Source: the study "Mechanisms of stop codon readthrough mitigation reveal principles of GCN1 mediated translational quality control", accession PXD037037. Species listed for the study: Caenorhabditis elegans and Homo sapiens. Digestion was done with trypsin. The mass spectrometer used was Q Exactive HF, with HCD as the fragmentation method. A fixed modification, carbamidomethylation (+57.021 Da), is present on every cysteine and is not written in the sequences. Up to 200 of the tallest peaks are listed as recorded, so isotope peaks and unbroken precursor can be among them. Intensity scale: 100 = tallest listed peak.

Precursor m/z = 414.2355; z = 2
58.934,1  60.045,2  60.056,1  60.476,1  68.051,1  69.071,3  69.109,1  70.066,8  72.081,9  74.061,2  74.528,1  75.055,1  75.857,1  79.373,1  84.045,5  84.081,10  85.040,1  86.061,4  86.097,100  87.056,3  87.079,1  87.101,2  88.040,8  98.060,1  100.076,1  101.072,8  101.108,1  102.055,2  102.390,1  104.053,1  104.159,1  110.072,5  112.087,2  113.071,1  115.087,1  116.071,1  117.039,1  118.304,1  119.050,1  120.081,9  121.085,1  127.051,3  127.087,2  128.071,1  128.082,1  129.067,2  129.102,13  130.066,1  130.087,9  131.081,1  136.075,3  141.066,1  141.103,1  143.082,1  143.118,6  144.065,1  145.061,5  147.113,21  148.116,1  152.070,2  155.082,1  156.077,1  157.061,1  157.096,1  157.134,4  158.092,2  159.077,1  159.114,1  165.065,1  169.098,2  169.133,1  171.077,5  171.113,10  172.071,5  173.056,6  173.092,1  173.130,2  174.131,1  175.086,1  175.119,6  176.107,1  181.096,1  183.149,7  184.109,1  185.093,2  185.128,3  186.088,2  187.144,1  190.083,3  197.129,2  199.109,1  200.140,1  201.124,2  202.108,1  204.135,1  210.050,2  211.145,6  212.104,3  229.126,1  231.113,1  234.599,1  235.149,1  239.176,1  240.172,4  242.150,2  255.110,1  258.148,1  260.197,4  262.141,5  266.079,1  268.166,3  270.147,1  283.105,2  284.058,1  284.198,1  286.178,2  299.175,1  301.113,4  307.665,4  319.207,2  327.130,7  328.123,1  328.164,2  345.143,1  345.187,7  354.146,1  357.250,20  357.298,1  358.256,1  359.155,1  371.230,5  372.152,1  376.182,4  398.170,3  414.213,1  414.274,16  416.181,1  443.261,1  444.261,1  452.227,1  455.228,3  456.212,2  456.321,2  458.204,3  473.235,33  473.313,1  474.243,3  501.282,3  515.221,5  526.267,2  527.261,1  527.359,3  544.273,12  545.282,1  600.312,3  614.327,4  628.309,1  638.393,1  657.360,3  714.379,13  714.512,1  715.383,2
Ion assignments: {"86.097": "Imm-L/I", "473.235": "y4", "147.113": "y1", "129.102": "y1-H2O", "714.379": "y7", "544.273": "y5", "84.081": "Imm-K-NH3", "171.113": "b2", "130.087": "y1-NH3", "70.066": "Imm-P", "88.040": "Imm-D", "327.130": "internal PND", "143.118": "a2", "262.141": "y2", "157.134": "internal IA-CO", "376.182": "y3", "185.128": "internal IA", "212.104": "internal PN", "455.228": "y4-H2O", "87.056": "Imm-N", "474.243": "y4 13C", "657.360": "y6", "398.170": "internal APND", "87.101": "Imm-L/I 13C", "169.098": "internal AP", "456.212": "y4-NH3", "526.267": "y5-H2O", "715.383": "y7 13C", "242.150": "internal GIA", "284.198": "b3", "359.155": "y3-NH3", "545.282": "y5 13C", "141.103": "internal AP-CO", "148.116": "y1 13C", "184.109": "internal PN-CO", "101.108": "Imm-K"}
Candidates, best first: {"IGIAPNDK": 0.99}
Elemental formula: C36H62N10O12 | Explained intensity: 52% | Cleavages seen: 7 of 7 | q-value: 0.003 | Source protein: Conserved domain protein (C18E9.5, Q18091) | Position in protein: 121-128 | Protein's organism: Caenorhabditis elegans | Order not shown by the fragments: none